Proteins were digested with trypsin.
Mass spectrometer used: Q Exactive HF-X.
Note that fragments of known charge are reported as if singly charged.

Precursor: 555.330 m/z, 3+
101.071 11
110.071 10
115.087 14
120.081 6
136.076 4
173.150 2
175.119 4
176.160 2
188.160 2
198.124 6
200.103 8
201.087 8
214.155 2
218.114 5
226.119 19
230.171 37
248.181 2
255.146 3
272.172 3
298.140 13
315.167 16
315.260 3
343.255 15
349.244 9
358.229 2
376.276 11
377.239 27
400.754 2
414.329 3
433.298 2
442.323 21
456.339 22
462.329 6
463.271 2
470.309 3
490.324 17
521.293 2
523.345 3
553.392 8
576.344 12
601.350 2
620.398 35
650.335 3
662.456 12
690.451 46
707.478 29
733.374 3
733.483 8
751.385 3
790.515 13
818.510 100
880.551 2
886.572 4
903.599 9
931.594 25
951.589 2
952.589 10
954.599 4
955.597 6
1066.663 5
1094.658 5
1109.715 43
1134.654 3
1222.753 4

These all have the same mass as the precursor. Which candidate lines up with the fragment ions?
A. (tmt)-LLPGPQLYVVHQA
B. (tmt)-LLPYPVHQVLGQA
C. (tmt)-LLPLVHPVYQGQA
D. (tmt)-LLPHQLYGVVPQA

Candidate D. Totals of matched b and y ions: 5 for A, 4 for B, 4 for C and 10 for D.

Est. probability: 0.99
Peak assignments:
Q immonium	101.071
H immonium	110.071
Y immonium	136.076
int(PQ-CO)	198.124
y2-H2O	200.103
y2-NH3	201.087
y2	218.114
int(PQ)	226.119
cleaved tag	230.171
y3-NH3	298.140
y3	315.167
a1	315.260
b1	343.255
b5-H2O^2	400.754
b2	456.339
b3	553.392
b8^2	576.344
a4	662.456
b4	690.451
a5	790.515
b5	818.510
a6	903.599
b6	931.594
a7	1066.663
b7	1094.658
b8-NH3	1134.654